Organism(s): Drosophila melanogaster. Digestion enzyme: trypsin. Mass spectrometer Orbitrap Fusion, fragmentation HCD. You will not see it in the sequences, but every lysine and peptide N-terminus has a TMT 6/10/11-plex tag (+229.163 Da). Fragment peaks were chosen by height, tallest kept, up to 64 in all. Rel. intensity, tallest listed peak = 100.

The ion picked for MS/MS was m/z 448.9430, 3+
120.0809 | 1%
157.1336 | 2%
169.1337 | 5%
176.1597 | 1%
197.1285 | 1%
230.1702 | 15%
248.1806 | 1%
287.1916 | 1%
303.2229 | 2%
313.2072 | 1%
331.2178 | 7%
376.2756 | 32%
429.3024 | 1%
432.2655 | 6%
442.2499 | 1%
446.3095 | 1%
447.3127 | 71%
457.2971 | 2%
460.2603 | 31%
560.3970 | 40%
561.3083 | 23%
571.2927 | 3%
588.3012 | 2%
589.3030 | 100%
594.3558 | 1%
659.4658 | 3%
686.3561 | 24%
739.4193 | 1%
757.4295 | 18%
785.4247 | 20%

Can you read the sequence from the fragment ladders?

With a charge of 3+, the precursor at m/z 448.9430 amounts to 1343.807 Da as a neutral molecule.

From the C-terminus, the y series, with water plus one proton (19.018) as its origin:
y1 376.2756: +357.2578 = K(+229.16)
y2 447.3127: +71.0371 = A
y3 560.3970: +113.0843 = L/I
y4 659.4658: +99.0688 = V
Spacing between the final y ion and MH+: 685.35 = a gap, left open

b series from the N-terminal end, starting value H+ (1.007):
b1 331.2178: +330.2105 = T with the terminal +229.16
b2 460.2603: +129.0425 = E
b3 589.3030: +129.0427 = E
b4 686.3561: +97.0531 = P
b5 785.4247: +99.0686 = V
MH+ - H2O - last b ion: 541.38 = a gap, left open

The peptide that matches is TEEPVIAK, with a calculated mass of 1343.807 Da. Note that the steps do not separate L from I.

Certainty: 99%
Peak assignments:
169.1337 → internal-PV-CO
197.1285 → internal-PV
230.1702 → tag ion
303.2229 → a1
331.2178 → b1
376.2756 → y1
429.3024 → y2-H2O
432.2655 → a2
442.2499 → b2-H2O
447.3127 → y2
460.2603 → b2
560.3970 → y3
561.3083 → a3
571.2927 → b3-H2O
589.3030 → b3
659.4658 → y4
686.3561 → b4
757.4295 → a5
785.4247 → b5